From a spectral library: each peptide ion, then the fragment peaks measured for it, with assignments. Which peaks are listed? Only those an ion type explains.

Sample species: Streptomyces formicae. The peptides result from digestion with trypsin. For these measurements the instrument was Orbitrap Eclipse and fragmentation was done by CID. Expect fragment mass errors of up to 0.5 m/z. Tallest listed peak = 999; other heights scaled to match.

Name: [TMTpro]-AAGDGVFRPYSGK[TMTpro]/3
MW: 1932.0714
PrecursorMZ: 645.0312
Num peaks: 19
376.24 88 b1
451.32 38 y1
504.22 21 b3
508.34 61 y2
539.86 249 b8++
595.41 76 y3
619.34 825 b4
620.29 227 b4 iso1
657.86 999 y9++
676.29 26 b5
743.92 35 y11++
757.42 24 b6-H2O
758.49 26 y4
775.46 84 b6
779.44 119 y12++
855.53 273 y5
856.46 102 y5 iso1
922.42 37 b7
1314.75 27 y9
Match probability: 0.99

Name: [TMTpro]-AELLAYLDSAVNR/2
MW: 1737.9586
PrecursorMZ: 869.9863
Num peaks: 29
376.28 151 b1
505.24 275 b2
546.30 910 y5
618.42 252 b3
661.37 106 y6
731.33 189 b4
774.39 154 y7
802.49 376 b5
860.99 132 precursor-H2O++
937.47 277 y8
938.46 54 y8 iso1
965.54 251 b6
1008.56 410 y9
1009.38 52 y9 iso1
1078.78 216 b7
1079.62 115 b7 iso1
1121.61 315 y10
1193.67 999 b8
1194.51 70 b8 iso1
1234.68 251 y11
1235.74 59 y11 iso1
1333.80 68 b10-H2O
1345.71 49 y12-H2O
1351.74 47 b10
1363.68 266 y12
1364.55 54 y12 iso1
1450.83 43 b11
1564.90 66 b12
1565.79 46 b12 iso1
Match probability: 0.99

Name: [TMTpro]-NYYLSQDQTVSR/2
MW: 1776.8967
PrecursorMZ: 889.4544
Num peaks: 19
419.27 342 b1
554.33 108 a2
572.33 115 y5-H2O
582.32 181 b2
590.34 999 y5
591.38 494 y5 iso1
717.47 123 a3
745.42 309 b3
746.39 190 b3 iso1
858.49 536 b4
880.88 406 precursor-H2O++
881.43 686 precursor-NH3++
920.48 396 y8
945.39 72 b5
1033.55 154 y9
1073.58 91 b6
1188.61 640 b7
1196.59 116 y10
1359.54 97 y11
Match probability: 0.99